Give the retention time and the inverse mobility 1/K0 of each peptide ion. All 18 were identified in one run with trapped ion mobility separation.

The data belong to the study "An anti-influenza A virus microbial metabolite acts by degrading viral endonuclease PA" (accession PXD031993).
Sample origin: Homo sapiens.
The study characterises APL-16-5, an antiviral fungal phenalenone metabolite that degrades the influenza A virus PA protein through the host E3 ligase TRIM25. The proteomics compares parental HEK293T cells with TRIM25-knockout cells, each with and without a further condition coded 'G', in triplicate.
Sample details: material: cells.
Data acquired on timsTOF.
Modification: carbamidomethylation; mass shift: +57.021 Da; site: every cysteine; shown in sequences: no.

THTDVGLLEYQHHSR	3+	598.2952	18.4	0.877
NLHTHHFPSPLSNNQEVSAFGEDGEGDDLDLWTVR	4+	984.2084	66.4	0.989
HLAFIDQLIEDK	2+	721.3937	67.5	1.027
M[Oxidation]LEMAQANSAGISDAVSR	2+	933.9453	39.8	1.133
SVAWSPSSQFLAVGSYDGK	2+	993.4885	68.6	1.157
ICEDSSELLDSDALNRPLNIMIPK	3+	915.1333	76.7	1.012
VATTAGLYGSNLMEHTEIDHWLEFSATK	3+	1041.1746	77.6	1.201
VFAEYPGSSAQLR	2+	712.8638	38.8	0.989
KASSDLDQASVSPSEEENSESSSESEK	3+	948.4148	16.7	0.987
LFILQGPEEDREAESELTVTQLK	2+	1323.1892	68.9	1.344
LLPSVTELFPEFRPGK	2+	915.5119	80.9	1.195
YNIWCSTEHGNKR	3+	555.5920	19.4	0.817
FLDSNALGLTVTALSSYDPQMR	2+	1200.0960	86.0	1.296
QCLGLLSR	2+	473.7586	36.1	0.867
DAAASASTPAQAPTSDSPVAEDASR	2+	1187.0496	27.4	1.267
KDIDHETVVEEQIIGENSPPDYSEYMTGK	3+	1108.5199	56.8	1.077
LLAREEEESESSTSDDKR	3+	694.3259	8.6	0.962
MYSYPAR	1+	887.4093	18.3	1.237